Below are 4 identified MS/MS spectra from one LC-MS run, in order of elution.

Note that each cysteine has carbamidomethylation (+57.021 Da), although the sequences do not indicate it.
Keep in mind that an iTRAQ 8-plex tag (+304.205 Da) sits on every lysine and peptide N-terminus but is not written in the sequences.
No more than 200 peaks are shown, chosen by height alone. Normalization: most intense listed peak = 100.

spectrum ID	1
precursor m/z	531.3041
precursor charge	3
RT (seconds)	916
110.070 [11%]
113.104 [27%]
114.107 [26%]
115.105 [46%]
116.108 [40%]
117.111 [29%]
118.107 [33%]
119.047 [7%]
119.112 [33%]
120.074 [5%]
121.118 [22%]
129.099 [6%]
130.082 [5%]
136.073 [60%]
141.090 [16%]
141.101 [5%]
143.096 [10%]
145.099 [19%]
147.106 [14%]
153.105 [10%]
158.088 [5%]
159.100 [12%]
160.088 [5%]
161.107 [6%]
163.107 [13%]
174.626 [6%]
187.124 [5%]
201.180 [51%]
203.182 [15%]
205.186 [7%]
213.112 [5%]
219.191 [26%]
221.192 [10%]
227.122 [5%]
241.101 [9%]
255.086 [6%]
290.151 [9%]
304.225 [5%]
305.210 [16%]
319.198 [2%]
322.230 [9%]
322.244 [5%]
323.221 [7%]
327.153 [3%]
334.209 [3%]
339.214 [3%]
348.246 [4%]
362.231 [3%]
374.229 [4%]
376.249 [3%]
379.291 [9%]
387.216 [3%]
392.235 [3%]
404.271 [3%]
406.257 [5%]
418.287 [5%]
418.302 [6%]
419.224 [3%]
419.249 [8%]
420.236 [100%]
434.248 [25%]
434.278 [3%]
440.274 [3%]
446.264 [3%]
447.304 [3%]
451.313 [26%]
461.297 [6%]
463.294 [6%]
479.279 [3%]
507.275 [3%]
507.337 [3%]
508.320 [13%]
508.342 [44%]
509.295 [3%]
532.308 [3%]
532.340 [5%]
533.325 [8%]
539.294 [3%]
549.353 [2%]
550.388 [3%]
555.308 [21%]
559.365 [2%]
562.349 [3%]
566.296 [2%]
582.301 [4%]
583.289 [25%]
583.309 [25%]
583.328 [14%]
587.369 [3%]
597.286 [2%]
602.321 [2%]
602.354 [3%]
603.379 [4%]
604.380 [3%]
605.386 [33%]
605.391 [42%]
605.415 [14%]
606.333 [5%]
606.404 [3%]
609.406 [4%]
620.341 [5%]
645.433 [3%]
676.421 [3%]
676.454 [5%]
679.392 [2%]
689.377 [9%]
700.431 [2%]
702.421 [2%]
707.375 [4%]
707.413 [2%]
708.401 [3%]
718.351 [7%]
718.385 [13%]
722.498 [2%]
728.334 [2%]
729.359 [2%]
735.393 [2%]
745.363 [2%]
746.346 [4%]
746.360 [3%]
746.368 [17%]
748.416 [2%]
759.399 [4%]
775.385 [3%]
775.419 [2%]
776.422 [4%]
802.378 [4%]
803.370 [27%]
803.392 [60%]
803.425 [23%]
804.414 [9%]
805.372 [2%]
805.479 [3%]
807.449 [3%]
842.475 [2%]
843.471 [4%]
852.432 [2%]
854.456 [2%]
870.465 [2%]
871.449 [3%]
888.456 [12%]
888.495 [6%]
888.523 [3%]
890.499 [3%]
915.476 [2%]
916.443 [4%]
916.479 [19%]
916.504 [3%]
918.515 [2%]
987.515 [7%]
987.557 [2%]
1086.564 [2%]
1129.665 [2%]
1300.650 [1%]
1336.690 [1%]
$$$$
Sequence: DYYGLAPGK [very strong]
Marked peaks: reporter ion 113.10 | reporter ion 114.11 | reporter ion 115.11 | reporter ion 116.11 | reporter ion 117.11 | reporter ion 118.11 | reporter ion 119.11 | reporter ion 121.12 | Y immonium 136.07 | b1 420.24 | y1 451.31 | y2 508.34 | a2 555.31 | b2 583.31 | y3 605.39 | y4 676.42 | a3 718.39 | b3 746.37 | b4 803.39 | b5 916.48 | b6 987.52

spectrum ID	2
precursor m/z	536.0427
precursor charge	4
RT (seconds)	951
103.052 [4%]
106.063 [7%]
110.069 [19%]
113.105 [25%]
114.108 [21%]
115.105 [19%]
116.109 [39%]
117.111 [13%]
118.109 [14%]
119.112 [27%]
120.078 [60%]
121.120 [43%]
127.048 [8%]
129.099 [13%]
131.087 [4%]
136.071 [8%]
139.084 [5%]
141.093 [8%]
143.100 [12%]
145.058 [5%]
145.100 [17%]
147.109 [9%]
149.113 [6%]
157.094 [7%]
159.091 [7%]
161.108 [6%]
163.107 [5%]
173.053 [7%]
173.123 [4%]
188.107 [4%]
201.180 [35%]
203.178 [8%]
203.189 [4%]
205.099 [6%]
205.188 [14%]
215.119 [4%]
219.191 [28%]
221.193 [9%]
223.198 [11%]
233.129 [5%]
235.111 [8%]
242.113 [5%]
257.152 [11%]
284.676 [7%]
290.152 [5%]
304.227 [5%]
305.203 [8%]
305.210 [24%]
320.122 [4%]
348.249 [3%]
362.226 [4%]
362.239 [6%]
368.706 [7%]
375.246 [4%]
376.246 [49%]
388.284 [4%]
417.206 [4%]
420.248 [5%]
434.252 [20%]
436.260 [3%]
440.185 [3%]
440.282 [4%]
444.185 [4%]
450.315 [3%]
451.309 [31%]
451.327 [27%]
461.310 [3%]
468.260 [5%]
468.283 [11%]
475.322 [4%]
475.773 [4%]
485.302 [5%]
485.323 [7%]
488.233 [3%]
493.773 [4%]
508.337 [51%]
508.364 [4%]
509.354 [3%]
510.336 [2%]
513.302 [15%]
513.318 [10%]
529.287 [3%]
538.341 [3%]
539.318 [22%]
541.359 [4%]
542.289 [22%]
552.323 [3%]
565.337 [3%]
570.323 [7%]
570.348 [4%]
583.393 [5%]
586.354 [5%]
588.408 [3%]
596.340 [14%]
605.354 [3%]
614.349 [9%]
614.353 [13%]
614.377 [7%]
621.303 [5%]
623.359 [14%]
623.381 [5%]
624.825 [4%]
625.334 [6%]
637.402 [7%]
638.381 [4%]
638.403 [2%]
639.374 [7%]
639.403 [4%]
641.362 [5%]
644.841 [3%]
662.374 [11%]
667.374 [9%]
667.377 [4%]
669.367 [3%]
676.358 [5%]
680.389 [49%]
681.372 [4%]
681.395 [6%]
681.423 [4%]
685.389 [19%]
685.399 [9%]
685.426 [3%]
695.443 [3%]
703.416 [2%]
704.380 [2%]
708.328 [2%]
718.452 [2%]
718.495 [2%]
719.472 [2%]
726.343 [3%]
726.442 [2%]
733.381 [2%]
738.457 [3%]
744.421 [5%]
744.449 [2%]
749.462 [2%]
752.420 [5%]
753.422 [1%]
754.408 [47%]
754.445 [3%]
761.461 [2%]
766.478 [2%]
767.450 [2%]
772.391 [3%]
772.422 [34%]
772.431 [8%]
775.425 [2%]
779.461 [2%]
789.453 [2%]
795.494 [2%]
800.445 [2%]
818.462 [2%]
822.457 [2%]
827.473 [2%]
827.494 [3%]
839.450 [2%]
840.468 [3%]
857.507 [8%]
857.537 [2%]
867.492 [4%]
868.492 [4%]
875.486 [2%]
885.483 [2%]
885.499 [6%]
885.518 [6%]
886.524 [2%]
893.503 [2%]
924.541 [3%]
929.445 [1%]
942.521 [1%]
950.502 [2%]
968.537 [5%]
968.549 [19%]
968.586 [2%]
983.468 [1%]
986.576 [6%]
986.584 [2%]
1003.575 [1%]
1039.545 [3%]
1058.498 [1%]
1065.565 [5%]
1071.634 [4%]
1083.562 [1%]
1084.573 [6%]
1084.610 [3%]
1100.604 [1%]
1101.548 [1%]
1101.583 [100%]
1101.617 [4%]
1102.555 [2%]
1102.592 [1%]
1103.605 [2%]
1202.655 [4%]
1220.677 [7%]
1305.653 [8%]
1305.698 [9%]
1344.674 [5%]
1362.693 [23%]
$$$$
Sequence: AHTASLTDFGGVGDGK [very strong]
Marked peaks: H immonium 110.07 | reporter ion 113.11 | reporter ion 114.11 | reporter ion 115.11 | reporter ion 116.11 | reporter ion 117.11 | reporter ion 118.11 | reporter ion 119.11 | reporter ion 121.12 | internal-GD 173.05 | b2 2+ 257.15 | cleaved tag 305.21 | internal-DFG 320.12 | a1 348.25 | b1 376.25 | b6-H2O 2+ 434.25 | y1 451.33 | a2 485.32 | b7 2+ 493.77 | y2 508.34 | b2 513.30 | b8-H2O 2+ 542.29 | a3 586.35 | b3-H2O 596.34 | y3-H2O 605.35 | b3 614.35 | y3 623.36 | b9 2+ 624.83 | y4-H2O 662.37 | b4-H2O 667.38 | y11-H2O 2+ 676.36 | y4 680.39 | y4 13C 681.40 | b4 685.39 | b5-H2O 754.41 | b5 772.42 | y5 779.46 | y6-H2O 818.46 | a6 857.51 | b6-H2O 867.49 | y7-H2O 875.49 | b6 885.52 | b6 13C 886.52 | y7 893.50 | b7-H2O 968.55 | b7 986.58 | b8-H2O 1083.56 | b8 1101.58 | b8 13C 1102.59 | b10 1305.65 | b11-H2O 1344.67 | b11 1362.69

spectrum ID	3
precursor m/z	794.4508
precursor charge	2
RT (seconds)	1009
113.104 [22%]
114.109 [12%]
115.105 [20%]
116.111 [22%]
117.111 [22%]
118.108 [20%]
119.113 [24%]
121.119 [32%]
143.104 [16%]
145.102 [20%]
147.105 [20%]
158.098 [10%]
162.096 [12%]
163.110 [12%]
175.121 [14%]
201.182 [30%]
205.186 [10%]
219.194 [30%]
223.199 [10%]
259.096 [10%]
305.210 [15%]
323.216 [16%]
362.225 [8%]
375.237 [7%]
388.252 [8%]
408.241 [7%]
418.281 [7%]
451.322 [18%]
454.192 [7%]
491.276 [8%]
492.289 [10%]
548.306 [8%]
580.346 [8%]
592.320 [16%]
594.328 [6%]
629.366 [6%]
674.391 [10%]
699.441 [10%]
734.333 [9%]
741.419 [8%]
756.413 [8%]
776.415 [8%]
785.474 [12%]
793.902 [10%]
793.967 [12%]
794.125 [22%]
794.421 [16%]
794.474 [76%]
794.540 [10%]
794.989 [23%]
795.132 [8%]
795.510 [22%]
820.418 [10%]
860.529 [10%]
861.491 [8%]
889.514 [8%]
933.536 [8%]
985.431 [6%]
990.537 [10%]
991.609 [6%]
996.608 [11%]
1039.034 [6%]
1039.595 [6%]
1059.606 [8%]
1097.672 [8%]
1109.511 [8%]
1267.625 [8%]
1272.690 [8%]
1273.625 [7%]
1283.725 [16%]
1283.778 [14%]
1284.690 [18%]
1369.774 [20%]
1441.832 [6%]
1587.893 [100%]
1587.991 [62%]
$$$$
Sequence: GETPSITFK [strong]
Marked peaks: reporter ion 113.10 | reporter ion 114.11 | reporter ion 115.11 | reporter ion 116.11 | reporter ion 117.11 | reporter ion 118.11 | reporter ion 119.11 | reporter ion 121.12 | y1 451.32 | b2 491.28 | b3 592.32 | y3 699.44 | b5 776.42 | precursor-H2O 2+ 785.47 | precursor 2+ 794.47 | b6 889.51 | b7 990.54 | y6 996.61 | y7 1097.67

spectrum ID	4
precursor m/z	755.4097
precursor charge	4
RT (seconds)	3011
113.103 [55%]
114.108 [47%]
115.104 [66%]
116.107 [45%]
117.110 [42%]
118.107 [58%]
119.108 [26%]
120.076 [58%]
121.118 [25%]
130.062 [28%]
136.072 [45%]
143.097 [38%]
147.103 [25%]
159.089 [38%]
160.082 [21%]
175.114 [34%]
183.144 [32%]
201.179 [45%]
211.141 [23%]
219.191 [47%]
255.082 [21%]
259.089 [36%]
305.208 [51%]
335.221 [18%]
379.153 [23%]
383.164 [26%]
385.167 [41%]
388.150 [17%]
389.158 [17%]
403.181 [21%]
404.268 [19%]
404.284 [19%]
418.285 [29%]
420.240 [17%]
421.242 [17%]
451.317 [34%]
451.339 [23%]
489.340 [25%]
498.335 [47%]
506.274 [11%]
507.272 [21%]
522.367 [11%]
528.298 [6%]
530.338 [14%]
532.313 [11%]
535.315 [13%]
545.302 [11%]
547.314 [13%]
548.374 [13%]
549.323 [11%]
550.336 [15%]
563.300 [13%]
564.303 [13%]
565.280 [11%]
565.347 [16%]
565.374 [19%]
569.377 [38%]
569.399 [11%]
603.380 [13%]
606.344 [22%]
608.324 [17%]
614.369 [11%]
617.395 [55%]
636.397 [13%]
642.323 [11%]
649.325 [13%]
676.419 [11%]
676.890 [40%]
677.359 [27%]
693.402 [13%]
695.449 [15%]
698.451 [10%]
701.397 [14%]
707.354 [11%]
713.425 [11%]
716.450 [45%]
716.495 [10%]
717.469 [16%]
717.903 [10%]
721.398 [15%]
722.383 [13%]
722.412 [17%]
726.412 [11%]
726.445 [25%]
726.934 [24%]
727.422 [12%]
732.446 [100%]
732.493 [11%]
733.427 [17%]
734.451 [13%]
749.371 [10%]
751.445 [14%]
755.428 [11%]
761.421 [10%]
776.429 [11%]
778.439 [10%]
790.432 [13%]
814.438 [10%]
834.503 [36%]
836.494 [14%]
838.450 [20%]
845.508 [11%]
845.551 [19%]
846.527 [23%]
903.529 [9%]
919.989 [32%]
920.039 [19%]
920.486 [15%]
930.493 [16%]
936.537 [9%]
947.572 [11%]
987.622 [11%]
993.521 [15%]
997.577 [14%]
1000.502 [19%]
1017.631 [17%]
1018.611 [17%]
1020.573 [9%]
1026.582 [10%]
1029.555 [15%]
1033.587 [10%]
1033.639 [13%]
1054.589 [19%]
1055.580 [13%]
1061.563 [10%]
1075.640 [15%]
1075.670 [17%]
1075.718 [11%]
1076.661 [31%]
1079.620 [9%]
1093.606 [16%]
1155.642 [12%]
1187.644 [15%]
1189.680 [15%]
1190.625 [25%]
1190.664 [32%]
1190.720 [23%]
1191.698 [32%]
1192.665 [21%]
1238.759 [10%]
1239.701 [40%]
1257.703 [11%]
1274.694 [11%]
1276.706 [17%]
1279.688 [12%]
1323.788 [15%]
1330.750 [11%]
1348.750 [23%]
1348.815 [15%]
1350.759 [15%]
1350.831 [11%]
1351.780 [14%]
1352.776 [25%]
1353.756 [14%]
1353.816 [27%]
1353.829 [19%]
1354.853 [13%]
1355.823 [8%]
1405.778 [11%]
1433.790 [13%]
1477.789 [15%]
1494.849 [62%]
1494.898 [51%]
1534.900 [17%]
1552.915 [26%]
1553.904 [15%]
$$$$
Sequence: EENPRVPIIVTGNDFSTLYAPLIR [strong]
Marked peaks: reporter ion 113.10 | reporter ion 114.11 | reporter ion 115.10 | reporter ion 116.11 | reporter ion 117.11 | reporter ion 118.11 | reporter ion 119.11 | reporter ion 121.12 | y4 498.34 | b6-H2O 2+ 506.27 | b2 563.30 | y5 569.38 | b9 2+ 676.89 | b10-NH3 2+ 717.90 | y6 732.45 | y7 845.51 | b14 2+ 919.99 | b14 2+ 13C 920.49 | b5 930.49 | b15 2+ 993.52 | b6 1029.56 | y9 1033.59 | b8 1239.70 | b9 1352.78 | b11-H2O 1534.90 | b11 1552.92

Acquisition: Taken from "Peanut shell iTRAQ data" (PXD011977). The sample comes from Arachis hypogaea. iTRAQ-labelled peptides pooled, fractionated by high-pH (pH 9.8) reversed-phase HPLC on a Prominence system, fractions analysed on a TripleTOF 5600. Conditions of this sample: run type: fraction series; material: shell; extract: high-pH reversed-phase peptide fraction; itraq channels: mixed treatment conditions. The protein sample was treated with trypsin for digestion. Data acquired on TripleTOF 5600.